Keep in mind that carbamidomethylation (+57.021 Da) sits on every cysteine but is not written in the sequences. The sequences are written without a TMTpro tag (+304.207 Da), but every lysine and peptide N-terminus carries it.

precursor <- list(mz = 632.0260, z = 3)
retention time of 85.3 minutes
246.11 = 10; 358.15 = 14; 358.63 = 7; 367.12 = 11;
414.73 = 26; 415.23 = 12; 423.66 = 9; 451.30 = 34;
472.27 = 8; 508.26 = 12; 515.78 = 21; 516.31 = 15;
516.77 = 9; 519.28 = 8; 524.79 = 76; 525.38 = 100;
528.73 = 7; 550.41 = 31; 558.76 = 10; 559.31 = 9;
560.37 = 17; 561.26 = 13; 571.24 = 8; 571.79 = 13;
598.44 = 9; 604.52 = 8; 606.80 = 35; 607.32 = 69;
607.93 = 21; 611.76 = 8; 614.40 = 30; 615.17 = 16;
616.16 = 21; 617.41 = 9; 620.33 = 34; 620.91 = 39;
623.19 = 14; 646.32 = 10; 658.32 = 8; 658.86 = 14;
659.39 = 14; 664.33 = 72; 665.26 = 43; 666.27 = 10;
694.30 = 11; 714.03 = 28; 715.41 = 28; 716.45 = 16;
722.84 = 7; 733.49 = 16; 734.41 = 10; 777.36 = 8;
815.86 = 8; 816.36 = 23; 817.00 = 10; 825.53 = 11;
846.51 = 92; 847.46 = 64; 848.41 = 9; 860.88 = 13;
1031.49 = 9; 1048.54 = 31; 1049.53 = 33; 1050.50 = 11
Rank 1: LEVSLPSSLGM[Oxidation]TIAR
Estimated confidence: about even
Other contenders: LEVSLPSSLGM[Oxidation]TLAR, about even
Fragment annotation for the first candidate: 846.51 is b5, 524.79 is y10(2+), 664.33 is y6, 607.32 is y5, 847.46 is b5+i, 606.80 is b9-18(2+), 550.41 is b8-18(2+), 1048.54 is y10, 715.41 is b4-18, 515.78 is b7(2+) or y10-18(2+), 733.49 is b4, 716.45 is b4-18+i, 246.11 is y2, 646.32 is b3 or y6-18, 734.41 is b4+i, 559.31 is b8(2+), 1031.49 is y10-17, 519.28 is a2, 777.36 is y7

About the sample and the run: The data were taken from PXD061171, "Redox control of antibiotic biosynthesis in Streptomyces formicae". The sample was obtained from Streptomyces formicae. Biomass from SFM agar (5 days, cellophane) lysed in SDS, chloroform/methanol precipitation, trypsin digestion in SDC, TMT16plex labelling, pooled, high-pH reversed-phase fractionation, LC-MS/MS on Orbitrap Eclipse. The proteins had been digested by trypsin. Mass spectrometer Orbitrap Eclipse, fragmentation CID. Fragment masses are of low resolution, good to about 0.5 m/z.